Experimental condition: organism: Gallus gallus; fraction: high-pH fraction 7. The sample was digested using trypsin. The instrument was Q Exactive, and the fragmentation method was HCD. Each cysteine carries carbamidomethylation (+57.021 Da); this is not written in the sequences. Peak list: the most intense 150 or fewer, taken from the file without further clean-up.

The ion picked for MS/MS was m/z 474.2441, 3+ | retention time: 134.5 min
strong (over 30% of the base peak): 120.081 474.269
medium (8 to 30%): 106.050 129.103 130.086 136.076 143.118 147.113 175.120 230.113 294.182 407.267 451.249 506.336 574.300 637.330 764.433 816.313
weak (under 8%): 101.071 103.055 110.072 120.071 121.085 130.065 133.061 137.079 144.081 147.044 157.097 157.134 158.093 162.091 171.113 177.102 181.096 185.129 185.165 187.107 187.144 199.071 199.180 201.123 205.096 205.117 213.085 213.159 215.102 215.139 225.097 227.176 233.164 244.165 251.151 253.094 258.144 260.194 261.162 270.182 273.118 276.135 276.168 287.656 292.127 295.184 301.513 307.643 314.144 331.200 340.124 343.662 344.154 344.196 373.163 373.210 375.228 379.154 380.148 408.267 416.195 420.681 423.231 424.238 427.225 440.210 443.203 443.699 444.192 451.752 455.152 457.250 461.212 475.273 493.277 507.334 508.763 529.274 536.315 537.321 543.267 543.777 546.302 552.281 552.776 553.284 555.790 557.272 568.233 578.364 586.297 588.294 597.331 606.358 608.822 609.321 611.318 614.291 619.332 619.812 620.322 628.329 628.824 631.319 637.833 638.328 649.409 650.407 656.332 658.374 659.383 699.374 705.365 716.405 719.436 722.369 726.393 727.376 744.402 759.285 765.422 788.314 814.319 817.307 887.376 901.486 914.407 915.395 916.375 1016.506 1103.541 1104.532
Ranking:
1. FGISDHDLIFTR: confident, 99%
Modified residues: none
Formula: C65H97N17O19
Intensity explained: 29%
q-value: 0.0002
Taxon: Gallus gallus
Precursor neutral mass: 1419.710 Da
Peak annotations: 110.07: imm(H), 120.08: imm(F), 121.09: imm(F) M+1, 158.09: y1-NH3+, 175.12: y1+, 177.10: a2+, 205.10: b2+, 258.14: internal GIS, 276.17: y2+, 340.12: internal SDH, 423.23: y3+, 424.24: y3+ M+1, 443.20: b8++, 451.25: y7++, 451.75: y7++ M+1, 455.15: internal SDHD, 508.76: y8++, 536.32: y4+, 537.32: y4+ M+1, 543.27: y9-H2O++, 552.28: y9++, 608.82: y10++, 609.32: y10++ M+1, 628.33: y11-H2O++, 637.33: y11++, 637.83: y11++ M+1, 649.41: y5+, 650.41: y5+ M+1, 764.43: y6+, 901.49: y7+, 1016.51: y8+, 1103.54: y9+